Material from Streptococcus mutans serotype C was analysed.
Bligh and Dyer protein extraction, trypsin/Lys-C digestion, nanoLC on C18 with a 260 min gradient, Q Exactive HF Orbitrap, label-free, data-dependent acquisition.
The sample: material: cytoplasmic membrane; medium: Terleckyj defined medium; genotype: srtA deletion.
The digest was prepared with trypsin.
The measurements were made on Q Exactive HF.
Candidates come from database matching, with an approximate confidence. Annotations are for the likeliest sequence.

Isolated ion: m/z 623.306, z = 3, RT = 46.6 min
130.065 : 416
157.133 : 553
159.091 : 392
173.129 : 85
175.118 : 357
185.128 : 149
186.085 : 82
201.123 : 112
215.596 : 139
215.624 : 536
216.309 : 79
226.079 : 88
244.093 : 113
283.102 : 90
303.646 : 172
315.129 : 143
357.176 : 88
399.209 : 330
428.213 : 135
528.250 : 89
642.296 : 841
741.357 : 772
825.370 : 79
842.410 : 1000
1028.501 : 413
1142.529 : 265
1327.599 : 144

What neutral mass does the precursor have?
A neutral mass of 1866.896 Da follows from (m/z − 1.00728) × 3.

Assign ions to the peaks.
175.118: y1 +R, 399.209: y3 +SH, 528.250: y4 +E, 642.296: y5 +N, 741.357: y6 +V, 842.410: y7 +T, 1142.529: y9 +NW, 1327.599: y11 +GQ, 185.128: b2 +LA, 428.213: b4 +QD, 157.133: a2, 173.129: int TV-CO, 186.085: int GQ, 201.123: int TV, 244.093: int QD, 315.129: int AQD, 357.176: int QDL, 159.091: W immonium

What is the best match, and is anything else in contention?
#1 LAQDLGQNWTVNESHR, probability 99%

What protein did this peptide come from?
Nucleotide-binding protein SMU_1306c (SMU_1306c, Q8DTM7), residues 269 to 284.